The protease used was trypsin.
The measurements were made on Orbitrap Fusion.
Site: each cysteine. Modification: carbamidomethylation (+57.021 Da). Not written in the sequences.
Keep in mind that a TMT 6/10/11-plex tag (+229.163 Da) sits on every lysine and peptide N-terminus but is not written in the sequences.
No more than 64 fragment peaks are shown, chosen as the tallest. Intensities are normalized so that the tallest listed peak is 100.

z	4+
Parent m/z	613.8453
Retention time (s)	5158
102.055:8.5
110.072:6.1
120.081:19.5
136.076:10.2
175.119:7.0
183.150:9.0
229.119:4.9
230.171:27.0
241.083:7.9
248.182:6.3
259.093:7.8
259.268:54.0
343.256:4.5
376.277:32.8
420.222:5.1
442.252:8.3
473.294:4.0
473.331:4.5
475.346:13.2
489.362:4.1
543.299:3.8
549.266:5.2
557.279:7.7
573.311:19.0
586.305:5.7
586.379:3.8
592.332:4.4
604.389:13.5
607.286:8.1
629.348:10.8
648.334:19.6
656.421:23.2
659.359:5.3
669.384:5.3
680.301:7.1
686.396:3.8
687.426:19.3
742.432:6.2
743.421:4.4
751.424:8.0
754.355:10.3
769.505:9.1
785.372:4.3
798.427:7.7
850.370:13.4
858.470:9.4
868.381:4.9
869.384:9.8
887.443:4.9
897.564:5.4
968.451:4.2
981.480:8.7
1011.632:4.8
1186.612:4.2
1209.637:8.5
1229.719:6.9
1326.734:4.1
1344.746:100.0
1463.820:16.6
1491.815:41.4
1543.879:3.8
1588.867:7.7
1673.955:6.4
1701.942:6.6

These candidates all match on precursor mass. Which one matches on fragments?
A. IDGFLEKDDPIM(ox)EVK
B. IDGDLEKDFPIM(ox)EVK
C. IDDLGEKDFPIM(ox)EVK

(C)
The matched b and y ions number 8 for A, 11 for B and 13 for C.

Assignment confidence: 0.99
Explained peaks:
mz,ion
1344.746,b8
1491.815,b9
376.277,y1
230.171,whole tag
120.081,imm. F
687.426,y4-64
573.311,b3
1463.820,a9
604.389,y3
475.346,y2
102.055,imm. E
751.424,y4
1588.867,b10
1229.719,b7
1701.942,b11
1673.955,a11
897.564,y6-64
659.359,GEKD internal
343.256,b1
743.421,b5
1326.734,b8-18
686.396,b4
586.379,y3-18